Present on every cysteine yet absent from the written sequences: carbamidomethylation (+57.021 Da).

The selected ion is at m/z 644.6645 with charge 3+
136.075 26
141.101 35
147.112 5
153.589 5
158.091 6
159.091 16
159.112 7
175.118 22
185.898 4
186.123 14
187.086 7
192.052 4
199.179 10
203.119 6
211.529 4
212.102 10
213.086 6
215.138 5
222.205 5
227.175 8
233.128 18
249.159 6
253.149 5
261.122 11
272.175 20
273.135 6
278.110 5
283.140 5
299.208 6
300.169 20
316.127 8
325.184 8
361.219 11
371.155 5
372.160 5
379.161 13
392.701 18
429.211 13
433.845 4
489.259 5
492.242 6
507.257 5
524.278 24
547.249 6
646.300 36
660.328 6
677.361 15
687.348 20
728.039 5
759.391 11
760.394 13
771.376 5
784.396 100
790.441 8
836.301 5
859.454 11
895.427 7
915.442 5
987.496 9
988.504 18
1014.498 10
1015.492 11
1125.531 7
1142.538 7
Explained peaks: 784.396 is y6, 141.101 is b3-H2O^2, 136.075 is immonium Y, 524.278 is y4, 175.118 is y1, 687.348 is y5, 233.128 is internal-PY-CO, 392.701 is y6^2, 677.361 is b6, 186.123 is b2, 379.161 is internal-TNY, 1015.492 is y8 M+1, 261.122 is internal-PY, 361.219 is y3, 1014.498 is y8, 790.441 is b7, 895.427 is y7-H2O, 1142.538 is y9, 1125.531 is y9-NH3, 492.242 is internal-ITNY, 158.091 is y1-NH3, 660.328 is b6-NH3, 299.208 is b3, 507.257 is y4-NH3, 215.138 is internal-IT, 278.110 is internal-NY
Ranked matches:
* GKITNYIQTEPYYSVR - near certain, 99%
PTMs: none
Molecular formula: C88H134N22O27
Bond coverage: 10 of 15
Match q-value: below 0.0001
Observed mass: 1930.972 Da
Order not fixed by the main ion series: G1-K2, T4-Y6, T9-E10, S14-V15

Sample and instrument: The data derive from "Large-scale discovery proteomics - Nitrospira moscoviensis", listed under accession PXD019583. Source organism: Nitrospira moscoviensis. Proteins were digested with trypsin. Source instrument: Q Exactive.